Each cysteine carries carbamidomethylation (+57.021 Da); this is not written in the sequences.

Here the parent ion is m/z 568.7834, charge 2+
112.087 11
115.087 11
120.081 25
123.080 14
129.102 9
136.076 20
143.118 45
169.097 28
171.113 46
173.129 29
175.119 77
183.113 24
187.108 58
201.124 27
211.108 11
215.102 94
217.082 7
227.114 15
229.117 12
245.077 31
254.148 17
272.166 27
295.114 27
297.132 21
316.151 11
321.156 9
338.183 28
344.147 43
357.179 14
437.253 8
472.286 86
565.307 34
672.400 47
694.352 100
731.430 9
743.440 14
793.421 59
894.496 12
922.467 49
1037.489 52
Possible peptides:
1) VDEVEQVYR (very high, 99%)
Modified residues: none | Formula: C49H77N13O18 | Precursor error: +1.1 ppm | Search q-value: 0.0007 | Protein's organism: Synechococcus elongatus
Peak labels: 112.087: immonium R-NH3 | 136.076: immonium Y | 175.119: y1+ | 187.108: a2+ | 201.124: int EV-CO | 211.108: int EV-H2O | 215.102: b2+ | 217.082: int DE-CO | 229.117: int EV | 245.077: int DE | 316.151: a3+ | 321.156: y2-NH3+ | 338.183: y2+ | 344.147: b3+ | 357.179: int VEQ | 437.253: y3+ | 565.307: y4+ | 694.352: y5+ | 793.421: y6+ | 922.467: y7+ | 1037.489: y8+

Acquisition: Species of origin: Synechococcus elongatus PCC 7942 = FACHB-805. Experimental condition: strain: PCC 7942; material: cells; genotype: sucrose export strain (CscB-SPS); extract: streptavidin-enriched biotinylated proteins; comparison: ManS-APEX2 bait versus parent strain without fusion. The sample was digested using trypsin. The data come from Q Exactive. The peak lists were processed by MaxQuant, which moves fragments of known charge to their 1+ m/z.